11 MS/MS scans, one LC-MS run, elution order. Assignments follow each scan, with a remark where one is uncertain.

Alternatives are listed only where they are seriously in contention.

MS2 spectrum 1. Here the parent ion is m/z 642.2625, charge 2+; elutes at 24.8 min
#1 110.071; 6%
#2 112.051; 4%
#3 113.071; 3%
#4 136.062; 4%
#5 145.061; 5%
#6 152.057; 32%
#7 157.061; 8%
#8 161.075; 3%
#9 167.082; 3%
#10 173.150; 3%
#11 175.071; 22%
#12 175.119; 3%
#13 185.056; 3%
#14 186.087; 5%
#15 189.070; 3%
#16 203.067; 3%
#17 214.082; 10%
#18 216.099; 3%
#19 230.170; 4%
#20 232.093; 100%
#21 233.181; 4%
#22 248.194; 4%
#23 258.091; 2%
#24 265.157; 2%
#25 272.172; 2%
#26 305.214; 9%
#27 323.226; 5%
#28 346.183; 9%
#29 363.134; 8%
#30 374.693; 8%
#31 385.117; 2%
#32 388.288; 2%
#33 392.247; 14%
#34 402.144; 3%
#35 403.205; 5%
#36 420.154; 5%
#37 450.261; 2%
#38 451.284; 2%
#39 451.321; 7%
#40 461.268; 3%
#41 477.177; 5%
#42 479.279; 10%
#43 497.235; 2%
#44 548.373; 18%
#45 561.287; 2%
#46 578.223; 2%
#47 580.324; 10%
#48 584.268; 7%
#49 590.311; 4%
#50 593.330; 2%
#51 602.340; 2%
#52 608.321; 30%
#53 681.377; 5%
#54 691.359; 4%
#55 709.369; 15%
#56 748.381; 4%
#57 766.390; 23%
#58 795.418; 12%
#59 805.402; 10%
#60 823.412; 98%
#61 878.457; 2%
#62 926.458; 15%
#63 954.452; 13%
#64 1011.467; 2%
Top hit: (tmtpro)-SSETGGMGSS(ph), 0.65 or (tmtpro)-SSETGGMGS(ph)S, 0.30
The doubt is over which residue is modified.
Assigned peaks, taking the likeliest candidate: 145.06 GS internal; 161.08 GM-CO internal; 175.07 y2-H3PO4; 189.07 GM internal; 216.10 TGG internal; 232.09 y3-H3PO4; 305.21 intact tag; 363.13 y4-H3PO4; 392.25 b1; 420.15 y5-H3PO4; 451.28 a2; 461.27 b2-H2O; 477.18 y6-H3PO4; 479.28 b2; 578.22 y7-H3PO4; 580.32 a3; 590.31 b3-H2O; 608.32 b3; 681.38 a4; 691.36 b4-H2O; 709.37 b4; 748.38 b5-H2O; 766.39 b5; 795.42 a6; 805.40 b6-H2O; 823.41 b6; 926.46 a7; 954.45 b7; 1011.47 b8

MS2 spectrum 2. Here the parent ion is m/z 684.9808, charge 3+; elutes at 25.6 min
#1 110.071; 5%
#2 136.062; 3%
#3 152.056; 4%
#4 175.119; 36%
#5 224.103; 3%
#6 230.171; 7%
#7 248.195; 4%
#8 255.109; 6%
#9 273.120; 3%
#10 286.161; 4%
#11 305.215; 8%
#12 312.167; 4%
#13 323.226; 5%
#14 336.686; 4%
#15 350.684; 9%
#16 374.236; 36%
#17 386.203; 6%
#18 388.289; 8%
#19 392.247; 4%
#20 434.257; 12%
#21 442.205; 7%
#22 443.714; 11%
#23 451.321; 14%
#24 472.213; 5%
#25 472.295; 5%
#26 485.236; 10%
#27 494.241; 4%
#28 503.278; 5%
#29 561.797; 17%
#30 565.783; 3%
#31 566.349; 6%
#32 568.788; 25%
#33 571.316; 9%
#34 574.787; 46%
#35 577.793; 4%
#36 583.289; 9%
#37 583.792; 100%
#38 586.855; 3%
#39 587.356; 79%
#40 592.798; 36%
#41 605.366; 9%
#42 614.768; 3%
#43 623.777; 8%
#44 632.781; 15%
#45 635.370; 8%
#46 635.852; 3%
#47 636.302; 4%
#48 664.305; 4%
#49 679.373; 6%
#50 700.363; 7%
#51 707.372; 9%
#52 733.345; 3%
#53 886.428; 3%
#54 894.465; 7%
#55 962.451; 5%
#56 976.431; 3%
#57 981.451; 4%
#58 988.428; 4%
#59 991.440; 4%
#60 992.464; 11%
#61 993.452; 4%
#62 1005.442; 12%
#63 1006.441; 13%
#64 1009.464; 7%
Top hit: (tmtpro)-EHEADTANM(ox)S(ph)DK(tmtpro) at M+1, 0.95
Assigned peaks: 110.07 immonium H; 286.16 b2 2+; 305.22 intact tag; 350.68 b3 2+; 386.20 b4 2+; 434.26 b1; 443.71 b5 2+; 451.32 y1; 485.24 b6-H2O 2+; 494.24 b6 2+; 566.35 y2; 571.32 b2; 635.37 y3-H3PO4; 700.36 b3; 733.35 y3; 886.43 b5; 976.43 y5-H2O

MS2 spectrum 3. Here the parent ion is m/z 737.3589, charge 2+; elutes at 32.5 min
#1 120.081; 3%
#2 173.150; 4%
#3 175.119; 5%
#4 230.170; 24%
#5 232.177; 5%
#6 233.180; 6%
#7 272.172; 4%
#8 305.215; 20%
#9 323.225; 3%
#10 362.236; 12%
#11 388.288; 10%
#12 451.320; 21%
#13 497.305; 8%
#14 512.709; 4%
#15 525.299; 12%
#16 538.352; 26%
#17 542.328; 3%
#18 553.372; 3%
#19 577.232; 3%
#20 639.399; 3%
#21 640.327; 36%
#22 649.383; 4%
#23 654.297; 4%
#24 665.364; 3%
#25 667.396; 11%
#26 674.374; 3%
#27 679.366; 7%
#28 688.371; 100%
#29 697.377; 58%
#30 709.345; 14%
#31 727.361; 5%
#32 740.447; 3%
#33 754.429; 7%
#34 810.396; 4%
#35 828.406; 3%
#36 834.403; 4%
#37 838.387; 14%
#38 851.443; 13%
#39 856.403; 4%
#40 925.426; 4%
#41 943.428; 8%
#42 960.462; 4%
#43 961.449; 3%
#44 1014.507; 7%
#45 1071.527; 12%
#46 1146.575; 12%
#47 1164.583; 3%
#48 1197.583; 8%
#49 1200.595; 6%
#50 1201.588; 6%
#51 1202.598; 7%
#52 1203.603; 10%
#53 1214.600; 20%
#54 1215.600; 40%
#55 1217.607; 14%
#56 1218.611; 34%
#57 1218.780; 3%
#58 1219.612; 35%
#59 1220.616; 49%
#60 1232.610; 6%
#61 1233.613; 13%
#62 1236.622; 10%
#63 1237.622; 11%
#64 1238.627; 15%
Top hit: (tmtpro)-GYDS(ph)ESK(tmtpro), 0.95
Assigned peaks: 305.22 intact tag; 362.24 b1; 451.32 y1; 497.31 a2; 525.30 b2; 538.35 y2; 640.33 b3; 649.38 y3-H2O; 667.40 y3; 688.37 p-H3PO4 2+; 709.35 b4-H3PO4; 838.39 b5-H3PO4; 851.44 y5-H3PO4; 925.43 b6-H3PO4; 1014.51 y6-H3PO4

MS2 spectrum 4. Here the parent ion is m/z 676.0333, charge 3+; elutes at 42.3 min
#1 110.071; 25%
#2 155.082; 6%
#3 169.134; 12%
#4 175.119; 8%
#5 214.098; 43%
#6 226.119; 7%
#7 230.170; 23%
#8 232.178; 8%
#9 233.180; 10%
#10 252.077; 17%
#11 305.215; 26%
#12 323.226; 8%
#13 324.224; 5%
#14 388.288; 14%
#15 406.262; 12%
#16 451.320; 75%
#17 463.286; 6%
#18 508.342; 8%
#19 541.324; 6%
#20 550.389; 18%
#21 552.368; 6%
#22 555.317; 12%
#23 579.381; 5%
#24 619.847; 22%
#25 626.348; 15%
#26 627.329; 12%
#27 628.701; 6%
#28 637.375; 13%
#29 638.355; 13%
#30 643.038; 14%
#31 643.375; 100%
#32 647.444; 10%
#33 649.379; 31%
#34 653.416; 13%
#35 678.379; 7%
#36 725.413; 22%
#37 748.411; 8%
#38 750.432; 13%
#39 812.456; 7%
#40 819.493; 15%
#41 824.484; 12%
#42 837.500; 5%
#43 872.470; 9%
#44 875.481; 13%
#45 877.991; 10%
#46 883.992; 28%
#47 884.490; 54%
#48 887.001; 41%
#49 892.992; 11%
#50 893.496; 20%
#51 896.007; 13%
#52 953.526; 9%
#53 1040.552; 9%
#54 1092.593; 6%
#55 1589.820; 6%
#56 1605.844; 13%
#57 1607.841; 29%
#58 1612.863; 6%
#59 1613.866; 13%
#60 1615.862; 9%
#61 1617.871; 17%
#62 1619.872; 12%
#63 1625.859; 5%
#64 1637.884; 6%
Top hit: (tmtpro)-TGYVVERPS(ph)TTK(tmtpro), 0.99
Assigned peaks: 305.22 intact tag; 406.26 b1; 451.32 y1; 463.29 b2; 552.37 y2; 555.32 b7 2+; 626.35 b3; 638.36 b9-H3PO4 2+; 643.38 p-H3PO4 3+; 653.42 y3; 725.41 b4; 819.49 y5-H3PO4; 824.48 b5; 953.53 b6; 1092.59 b7-NH3

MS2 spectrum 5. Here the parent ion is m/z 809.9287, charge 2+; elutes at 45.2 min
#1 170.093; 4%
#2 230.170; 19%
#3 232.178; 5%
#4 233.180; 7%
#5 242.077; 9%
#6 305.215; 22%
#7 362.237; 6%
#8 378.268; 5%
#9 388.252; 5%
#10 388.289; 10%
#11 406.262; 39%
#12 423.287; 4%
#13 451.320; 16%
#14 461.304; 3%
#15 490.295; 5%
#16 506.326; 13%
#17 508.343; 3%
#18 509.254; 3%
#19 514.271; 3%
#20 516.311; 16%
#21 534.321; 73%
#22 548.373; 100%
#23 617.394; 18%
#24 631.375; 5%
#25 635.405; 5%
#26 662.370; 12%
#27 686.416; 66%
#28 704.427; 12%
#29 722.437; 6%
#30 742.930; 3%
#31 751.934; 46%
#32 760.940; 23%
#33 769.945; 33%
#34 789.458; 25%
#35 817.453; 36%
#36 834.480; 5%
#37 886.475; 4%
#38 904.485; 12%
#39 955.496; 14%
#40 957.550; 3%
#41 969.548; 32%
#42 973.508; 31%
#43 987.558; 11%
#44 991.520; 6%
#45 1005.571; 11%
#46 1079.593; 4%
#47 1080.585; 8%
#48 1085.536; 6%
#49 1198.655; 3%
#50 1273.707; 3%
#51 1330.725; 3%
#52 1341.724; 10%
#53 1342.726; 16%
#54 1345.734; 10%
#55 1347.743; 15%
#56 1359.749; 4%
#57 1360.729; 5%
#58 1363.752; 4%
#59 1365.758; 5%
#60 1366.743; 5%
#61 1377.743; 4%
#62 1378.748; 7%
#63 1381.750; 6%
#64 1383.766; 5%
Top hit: (tmtpro)-TQPWSS(ph)PK(tmtpro), 0.95
Assigned peaks: 305.22 intact tag; 378.27 a1; 406.26 b1; 451.32 y1; 506.33 a2; 516.31 b2-H2O; 534.32 b2; 548.37 y2; 617.39 y3-H3PO4; 631.38 b3; 704.43 y4-H3PO4; 760.94 p-H3PO4 2+; 789.46 a4; 817.45 b4; 886.48 b5-H2O; 904.49 b5; 973.51 b6-H3PO4; 987.56 y6-H3PO4; 1085.54 y6

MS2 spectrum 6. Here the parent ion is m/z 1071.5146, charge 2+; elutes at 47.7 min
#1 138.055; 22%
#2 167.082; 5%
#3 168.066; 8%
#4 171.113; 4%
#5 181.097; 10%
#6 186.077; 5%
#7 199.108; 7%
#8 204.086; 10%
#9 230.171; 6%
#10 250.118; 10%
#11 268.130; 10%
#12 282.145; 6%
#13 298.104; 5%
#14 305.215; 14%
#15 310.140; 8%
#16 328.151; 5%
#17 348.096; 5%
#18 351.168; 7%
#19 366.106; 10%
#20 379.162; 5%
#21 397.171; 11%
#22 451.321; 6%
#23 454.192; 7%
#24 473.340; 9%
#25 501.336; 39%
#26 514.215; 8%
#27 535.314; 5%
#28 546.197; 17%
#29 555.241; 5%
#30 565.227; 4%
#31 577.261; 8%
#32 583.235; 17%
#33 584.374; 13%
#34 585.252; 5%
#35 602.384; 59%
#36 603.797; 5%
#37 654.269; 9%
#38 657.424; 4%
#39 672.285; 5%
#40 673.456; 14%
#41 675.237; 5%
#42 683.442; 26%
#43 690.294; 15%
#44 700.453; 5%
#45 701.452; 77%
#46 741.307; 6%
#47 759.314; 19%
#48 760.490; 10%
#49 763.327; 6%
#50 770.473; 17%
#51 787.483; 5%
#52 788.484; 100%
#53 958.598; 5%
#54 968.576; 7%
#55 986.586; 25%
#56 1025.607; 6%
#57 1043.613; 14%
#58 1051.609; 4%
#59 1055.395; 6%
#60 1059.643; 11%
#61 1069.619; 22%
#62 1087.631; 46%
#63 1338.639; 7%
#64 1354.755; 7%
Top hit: (tmtpro)-PVTVSPTTPTS(ph)PTEGEAS, 0.85 or something unlisted, 0.15
Assigned peaks: 171.11 PT-CO internal; 181.10 PT-H2O internal; 199.11 PT internal; 305.22 intact tag; 310.14 PTE-H2O internal; 328.15 PTE internal; 348.10 PTS(ph)-H2O internal; 366.11 PTS(ph) internal; 473.34 a2; 501.34 b2; 514.22 PTEGE internal; 584.37 b3-H2O; 585.25 PTEGEA internal; 602.38 b3; 672.29 y7-H2O; 673.46 a4; 683.44 b4-H2O; 690.29 y7; 701.45 b4; 759.31 y8-H3PO4; 760.49 a5; 770.47 b5-H2O; 788.48 b5; 968.58 b7-H2O; 986.59 b7; 1055.40 y10; 1059.64 a8; 1069.62 b8-H2O; 1087.63 b8; 1354.76 b11-H3PO4

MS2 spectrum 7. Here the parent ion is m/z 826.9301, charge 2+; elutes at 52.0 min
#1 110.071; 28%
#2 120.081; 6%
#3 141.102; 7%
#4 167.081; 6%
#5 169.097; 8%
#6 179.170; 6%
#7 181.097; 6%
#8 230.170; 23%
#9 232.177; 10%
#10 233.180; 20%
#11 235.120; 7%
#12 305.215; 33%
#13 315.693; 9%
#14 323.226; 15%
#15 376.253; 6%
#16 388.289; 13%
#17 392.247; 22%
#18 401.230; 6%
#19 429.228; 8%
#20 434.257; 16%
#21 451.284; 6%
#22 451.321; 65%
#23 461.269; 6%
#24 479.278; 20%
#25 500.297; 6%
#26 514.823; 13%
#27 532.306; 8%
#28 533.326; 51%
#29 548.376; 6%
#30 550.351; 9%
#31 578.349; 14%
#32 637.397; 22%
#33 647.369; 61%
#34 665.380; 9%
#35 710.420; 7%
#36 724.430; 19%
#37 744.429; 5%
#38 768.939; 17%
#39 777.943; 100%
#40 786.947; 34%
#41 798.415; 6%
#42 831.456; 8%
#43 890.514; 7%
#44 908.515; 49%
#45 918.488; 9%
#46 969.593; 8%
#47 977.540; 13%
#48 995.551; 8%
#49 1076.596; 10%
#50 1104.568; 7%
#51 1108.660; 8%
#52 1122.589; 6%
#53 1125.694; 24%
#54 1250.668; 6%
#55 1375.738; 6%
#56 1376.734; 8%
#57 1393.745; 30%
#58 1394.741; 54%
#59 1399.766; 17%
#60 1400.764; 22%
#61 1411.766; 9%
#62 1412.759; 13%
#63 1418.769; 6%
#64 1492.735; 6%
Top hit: (tmtpro)-SSVS(ph)PSSWK(tmtpro), 0.95
Assigned peaks: 305.22 intact tag; 392.25 b1; 451.28 a2; 451.32 y1; 461.27 b2-H2O; 479.28 b2; 550.35 a3; 578.35 b3; 637.40 y2; 647.37 b4-H3PO4; 724.43 y3; 777.94 p-H3PO4 2+; 831.46 b6-H3PO4; 908.52 y5; 918.49 b7-H3PO4; 977.54 y6-H3PO4; 1076.60 y7-H3PO4; 1104.57 b8-H3PO4

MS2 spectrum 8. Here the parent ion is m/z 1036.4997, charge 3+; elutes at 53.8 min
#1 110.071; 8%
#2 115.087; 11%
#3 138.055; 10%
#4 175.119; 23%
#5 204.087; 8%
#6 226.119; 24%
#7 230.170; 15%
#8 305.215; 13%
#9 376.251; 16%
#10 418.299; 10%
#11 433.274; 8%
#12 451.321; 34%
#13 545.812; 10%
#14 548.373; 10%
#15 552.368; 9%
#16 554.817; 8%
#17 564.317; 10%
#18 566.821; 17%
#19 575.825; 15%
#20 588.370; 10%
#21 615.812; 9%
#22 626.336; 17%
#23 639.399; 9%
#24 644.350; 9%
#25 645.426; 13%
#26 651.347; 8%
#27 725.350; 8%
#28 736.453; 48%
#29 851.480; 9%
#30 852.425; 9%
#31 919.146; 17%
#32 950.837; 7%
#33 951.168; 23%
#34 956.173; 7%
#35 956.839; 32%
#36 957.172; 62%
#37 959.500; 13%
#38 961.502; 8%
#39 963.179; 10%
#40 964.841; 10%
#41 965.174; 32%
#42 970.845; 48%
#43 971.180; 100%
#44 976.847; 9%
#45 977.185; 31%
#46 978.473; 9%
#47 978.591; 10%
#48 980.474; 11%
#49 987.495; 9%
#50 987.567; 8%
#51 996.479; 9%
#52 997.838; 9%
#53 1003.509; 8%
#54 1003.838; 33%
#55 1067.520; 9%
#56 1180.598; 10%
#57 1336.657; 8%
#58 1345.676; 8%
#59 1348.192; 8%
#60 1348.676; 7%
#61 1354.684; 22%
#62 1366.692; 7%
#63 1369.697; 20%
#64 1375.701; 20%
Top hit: (tmtpro)-AGMSSNQSISS(ph)PVLDAVPRT(ph)PSRER at M+1, 0.45 or (tmtpro)-AGMSSNQSISSPVLDAVPRT(ph)PS(ph)RER at M+1, 0.20 or (tmtpro)-AGMSSNQSISS(ph)PVLDAVPRTPS(ph)RER at M+1, 0.15 or (tmtpro)-AGMSSNQSIS(ph)SPVLDAVPRT(ph)PSRER at M+1, 0.10
The doubt is over which residue is modified.
Assigned peaks, taking the likeliest candidate: 175.12 y1; 305.22 intact tag; 376.25 b1; 433.27 b2; 564.32 b3; 575.83 y10-H3PO4 2+; 615.81 y10-H2O 2+; 626.34 y5-H2O; 644.35 y5; 651.35 b4; 852.43 b6; 980.47 b7; 1003.51 p-H3PO4 3+; 1003.84 p-H3PO4 3+ M+1; 1067.52 b8; 1180.60 b9; 1336.66 b11-H3PO4

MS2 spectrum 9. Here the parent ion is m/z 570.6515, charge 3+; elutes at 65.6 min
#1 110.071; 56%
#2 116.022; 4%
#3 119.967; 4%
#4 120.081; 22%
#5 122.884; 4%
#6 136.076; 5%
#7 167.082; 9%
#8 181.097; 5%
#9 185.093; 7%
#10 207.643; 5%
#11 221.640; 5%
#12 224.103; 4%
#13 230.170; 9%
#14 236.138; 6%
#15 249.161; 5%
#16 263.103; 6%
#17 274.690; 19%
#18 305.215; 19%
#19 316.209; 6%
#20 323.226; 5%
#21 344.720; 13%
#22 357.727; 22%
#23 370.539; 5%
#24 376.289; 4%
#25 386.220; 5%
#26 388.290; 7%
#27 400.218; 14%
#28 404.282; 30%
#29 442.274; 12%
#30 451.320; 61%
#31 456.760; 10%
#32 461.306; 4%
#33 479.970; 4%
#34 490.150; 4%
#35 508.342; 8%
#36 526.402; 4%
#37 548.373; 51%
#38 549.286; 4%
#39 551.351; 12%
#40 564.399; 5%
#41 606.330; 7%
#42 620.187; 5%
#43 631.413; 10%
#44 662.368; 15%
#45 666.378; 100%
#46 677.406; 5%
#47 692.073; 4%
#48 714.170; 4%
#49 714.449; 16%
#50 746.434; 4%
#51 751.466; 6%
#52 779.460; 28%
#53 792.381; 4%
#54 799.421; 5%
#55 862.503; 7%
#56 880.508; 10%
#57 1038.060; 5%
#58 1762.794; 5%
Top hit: (tmtpro)-VFDLTTT(ph)PK(tmtpro), 0.98
Assigned peaks: 120.08 immonium F; 263.10 FD internal; 274.69 y2 2+; 305.22 intact tag; 316.21 y3-H3PO4 2+; 376.29 a1; 404.28 b1; 451.32 y1; 548.37 y2; 551.35 b2; 631.41 y3-H3PO4; 666.38 b3; 751.47 a4; 779.46 b4; 862.50 b5-H2O; 880.51 b5

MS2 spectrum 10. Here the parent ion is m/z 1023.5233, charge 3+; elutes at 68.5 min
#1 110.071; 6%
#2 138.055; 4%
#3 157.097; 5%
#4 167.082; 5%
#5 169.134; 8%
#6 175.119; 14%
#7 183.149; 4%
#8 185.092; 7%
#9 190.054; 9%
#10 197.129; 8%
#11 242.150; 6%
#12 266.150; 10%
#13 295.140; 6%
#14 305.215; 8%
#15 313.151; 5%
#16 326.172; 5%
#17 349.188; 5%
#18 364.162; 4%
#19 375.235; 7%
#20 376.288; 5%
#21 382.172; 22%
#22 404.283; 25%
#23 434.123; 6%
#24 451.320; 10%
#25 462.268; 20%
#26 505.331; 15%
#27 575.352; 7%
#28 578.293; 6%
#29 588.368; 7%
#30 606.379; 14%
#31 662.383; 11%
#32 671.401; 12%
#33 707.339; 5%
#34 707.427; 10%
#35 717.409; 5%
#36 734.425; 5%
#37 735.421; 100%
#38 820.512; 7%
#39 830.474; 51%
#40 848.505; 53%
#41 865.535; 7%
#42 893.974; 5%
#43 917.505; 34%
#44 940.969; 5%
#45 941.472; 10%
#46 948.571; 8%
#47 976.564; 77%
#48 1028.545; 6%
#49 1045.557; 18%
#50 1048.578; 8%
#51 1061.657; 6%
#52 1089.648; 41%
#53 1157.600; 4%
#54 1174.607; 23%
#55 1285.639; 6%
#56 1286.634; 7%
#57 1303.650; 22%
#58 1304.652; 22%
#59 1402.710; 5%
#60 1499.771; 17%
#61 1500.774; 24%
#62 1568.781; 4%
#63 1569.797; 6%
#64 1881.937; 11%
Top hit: (tmtpro)-VTTEIQLPSQS(ph)PVEEQSPASLSSLR at M+1, 0.75 or (tmtpro)-VTTEIQLPS(ph)QSPVEEQSPASLSSLR at M+1, 0.25
The doubt is over which residue is modified.
Assigned peaks, taking the likeliest candidate: 157.10 PS-CO internal; 167.08 PS-H2O internal; 169.13 PV-CO internal; 175.12 y1; 185.09 PS internal; 197.13 PV internal; 242.15 IQ internal; 295.14 PSQ-H2O internal; 305.22 intact tag; 313.15 PSQ internal; 326.17 PVE internal; 375.24 y3; 376.29 a1; 404.28 b1; 462.27 y4; 505.33 b2; 575.35 y5; 588.37 b3-H2O; 606.38 b3; 662.38 y6; 707.43 a4; 717.41 b4-H2O; 735.42 b4; 820.51 a5; 830.47 y8; 848.51 b5; 917.51 y9; 940.97 y18-H3PO4 2+; 941.47 y18-H3PO4 2+ M+1; 948.57 a6; 976.56 b6; 1028.55 y10-NH3; 1045.56 y10; 1061.66 a7; 1089.65 b7; 1174.61 y11; 1285.64 y12-H2O; 1286.63 y12-NH3; 1303.65 y12; 1304.65 y12 M+1; 1402.71 y13; 1499.77 y14; 1500.77 y14 M+1; 1568.78 b11; 1569.80 b11 M+1

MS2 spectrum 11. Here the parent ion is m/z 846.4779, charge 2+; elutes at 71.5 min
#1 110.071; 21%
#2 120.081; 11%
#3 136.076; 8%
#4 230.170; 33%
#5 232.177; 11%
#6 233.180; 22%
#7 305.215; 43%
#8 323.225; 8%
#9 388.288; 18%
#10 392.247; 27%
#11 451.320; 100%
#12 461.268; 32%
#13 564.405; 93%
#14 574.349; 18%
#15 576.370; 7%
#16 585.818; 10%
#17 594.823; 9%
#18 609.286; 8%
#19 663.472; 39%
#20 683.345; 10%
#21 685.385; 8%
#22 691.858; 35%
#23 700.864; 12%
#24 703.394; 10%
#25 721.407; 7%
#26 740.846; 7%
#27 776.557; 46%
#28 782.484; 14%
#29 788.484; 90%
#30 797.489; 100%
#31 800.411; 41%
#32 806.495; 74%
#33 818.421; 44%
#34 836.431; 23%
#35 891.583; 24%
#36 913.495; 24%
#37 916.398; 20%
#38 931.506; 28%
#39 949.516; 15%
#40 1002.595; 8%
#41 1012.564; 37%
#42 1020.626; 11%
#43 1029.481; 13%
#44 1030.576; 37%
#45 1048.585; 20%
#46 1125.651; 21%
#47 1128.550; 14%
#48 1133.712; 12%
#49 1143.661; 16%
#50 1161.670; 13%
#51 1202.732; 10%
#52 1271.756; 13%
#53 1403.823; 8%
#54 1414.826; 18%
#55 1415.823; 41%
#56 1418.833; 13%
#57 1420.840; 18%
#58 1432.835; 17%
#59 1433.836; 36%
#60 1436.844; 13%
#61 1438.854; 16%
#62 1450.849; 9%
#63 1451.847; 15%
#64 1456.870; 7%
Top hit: (tmtpro)-SS(ph)LEDLVLK(tmtpro), 0.99
Assigned peaks: 305.22 intact tag; 392.25 b1; 451.32 y1; 461.27 b2-H3PO4; 564.41 y2; 574.35 b3-H3PO4; 663.47 y3; 703.39 b4-H3PO4; 776.56 y4; 797.49 p-H3PO4 2+; 818.42 b5-H3PO4; 891.58 y5; 916.40 b5; 931.51 b6-H3PO4; 1020.63 y6; 1029.48 b6; 1030.58 b7-H3PO4; 1128.55 b7; 1133.71 y7; 1143.66 b8-H3PO4; 1202.73 y8-H3PO4

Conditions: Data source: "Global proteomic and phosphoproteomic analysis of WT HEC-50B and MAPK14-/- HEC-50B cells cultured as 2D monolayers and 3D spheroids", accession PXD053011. Species sampled: Homo sapiens. CSK lysis, reduction/alkylation, LysC/trypsin digestion, TMTpro 16plex labelling, pooling, high pH reversed-phase fractionation, Fe-NTA phosphopeptide enrichment; nanoLC on Aurora C18, 100 min gradient, Orbitrap Exploris 480 turboTMTpro, HCD. Sample details: strain: HEC-50B; material: cells; time: 12 days culture; extract: phosphopeptides (Fe-NTA enrichment); mixed conditions: wild type and MAPK14 knockout, 2D monolayer and 3D spheroid; fraction: 3. Proteolytic enzyme: trypsin. Precursors were fragmented using HCD; instrument: Orbitrap Exploris 480.